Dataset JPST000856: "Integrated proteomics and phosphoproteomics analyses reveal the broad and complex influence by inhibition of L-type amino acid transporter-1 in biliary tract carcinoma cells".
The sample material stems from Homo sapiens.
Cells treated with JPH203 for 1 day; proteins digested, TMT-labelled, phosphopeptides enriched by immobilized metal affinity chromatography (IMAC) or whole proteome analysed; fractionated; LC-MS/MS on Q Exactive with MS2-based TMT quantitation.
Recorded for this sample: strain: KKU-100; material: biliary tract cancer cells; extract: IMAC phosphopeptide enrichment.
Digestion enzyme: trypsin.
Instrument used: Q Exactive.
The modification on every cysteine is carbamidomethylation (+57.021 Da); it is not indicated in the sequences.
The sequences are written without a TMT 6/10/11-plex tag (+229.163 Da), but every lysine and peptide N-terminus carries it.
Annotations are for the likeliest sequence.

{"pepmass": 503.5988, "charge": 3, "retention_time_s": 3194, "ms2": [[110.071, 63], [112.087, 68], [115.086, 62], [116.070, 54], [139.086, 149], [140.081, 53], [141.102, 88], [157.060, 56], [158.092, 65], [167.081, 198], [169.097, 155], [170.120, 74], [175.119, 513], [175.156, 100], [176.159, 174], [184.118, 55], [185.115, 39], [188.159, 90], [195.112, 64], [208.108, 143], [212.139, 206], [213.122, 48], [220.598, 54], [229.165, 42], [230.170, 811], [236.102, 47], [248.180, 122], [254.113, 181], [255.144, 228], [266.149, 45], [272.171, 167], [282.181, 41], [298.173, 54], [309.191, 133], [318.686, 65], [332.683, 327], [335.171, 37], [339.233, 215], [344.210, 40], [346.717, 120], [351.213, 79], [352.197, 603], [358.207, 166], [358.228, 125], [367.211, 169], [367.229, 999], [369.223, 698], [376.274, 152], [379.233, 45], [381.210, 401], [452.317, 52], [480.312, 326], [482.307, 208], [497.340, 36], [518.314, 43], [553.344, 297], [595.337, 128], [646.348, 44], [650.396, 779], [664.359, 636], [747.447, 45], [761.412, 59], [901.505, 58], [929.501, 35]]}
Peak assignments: imm. H 110.071, imm. R-NH3 112.087, PA-CO internal 141.102, y1-NH3 158.092, PA internal 169.097, y1 175.119, b1²⁺ 184.118, y3²⁺ 185.115, PP internal 195.112, tag ion 230.170, y2-NH3 255.144, PPA internal 266.149, y2 272.171, PAI internal 282.181, b3²⁺ 298.173, b4-H3PO4²⁺ 332.683, a1 339.233, y3-H2O 351.213, y3-NH3 352.197, b1 367.229, y3 369.223, PPAI internal 379.233, b5-H3PO4²⁺ 381.210, a2 452.317, b2 480.312, y4 482.307, y5 553.344, b3 595.337, y6 650.396, b4-H3PO4 664.359, y7 747.447, b5-H3PO4 761.412, b7-H3PO4 929.501
First choice: HLDS(ph)PPAIPPR (99%)
Monoisotopic mass: 1507.7751 Da
Order not fixed by the main ion series: none